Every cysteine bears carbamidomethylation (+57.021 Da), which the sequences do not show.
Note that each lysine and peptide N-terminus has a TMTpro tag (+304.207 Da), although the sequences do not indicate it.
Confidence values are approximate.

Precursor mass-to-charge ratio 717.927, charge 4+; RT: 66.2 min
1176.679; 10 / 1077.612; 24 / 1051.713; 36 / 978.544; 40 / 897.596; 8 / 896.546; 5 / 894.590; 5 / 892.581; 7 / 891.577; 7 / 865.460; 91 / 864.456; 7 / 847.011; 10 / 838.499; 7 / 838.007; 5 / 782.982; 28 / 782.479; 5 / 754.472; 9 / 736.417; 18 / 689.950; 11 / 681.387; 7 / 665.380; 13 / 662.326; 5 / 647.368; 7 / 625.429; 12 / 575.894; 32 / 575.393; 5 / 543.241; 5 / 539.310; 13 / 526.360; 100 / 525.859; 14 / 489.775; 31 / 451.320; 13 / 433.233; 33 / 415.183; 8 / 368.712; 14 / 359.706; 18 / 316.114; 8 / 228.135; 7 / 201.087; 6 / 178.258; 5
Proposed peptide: ATSTAELVVQGEEVVPAKK, probability 0.99
Mods: only the fixed ones
Intensity explained: 73%
Backbone bonds with an ion: 13 of 18
Protein's organism: Mus musculus
Measured neutral mass: 2867.679 Da
Order taken from the database: A1-T4, P16-K18
What each peak is:
mz,ion
201.087,int(AE)
228.135,int(VQ)
316.114,int(GEE)
415.183,int(GEEV)
451.320,y_1
526.360,y_4 2+
575.894,y_5 2+
625.429,y_6 2+
647.368,b_4-H2O
665.380,b_4
689.950,y_7 2+
736.417,b_5
754.472,y_8 2+
782.982,y_9 2+
838.007,y_10-H2O 2+
838.499,y_10-NH3 2+
847.011,y_10 2+
865.460,b_6
896.546,y_11 2+
978.544,b_7
1051.713,y_4
1077.612,b_8
1176.679,b_9

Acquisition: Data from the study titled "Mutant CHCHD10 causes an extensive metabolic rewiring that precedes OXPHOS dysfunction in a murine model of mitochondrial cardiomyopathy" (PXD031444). The analysed material came from Mus musculus. The proteins were cleaved with trypsin. Instrument and fragmentation method: Orbitrap Fusion Lumos, HCD.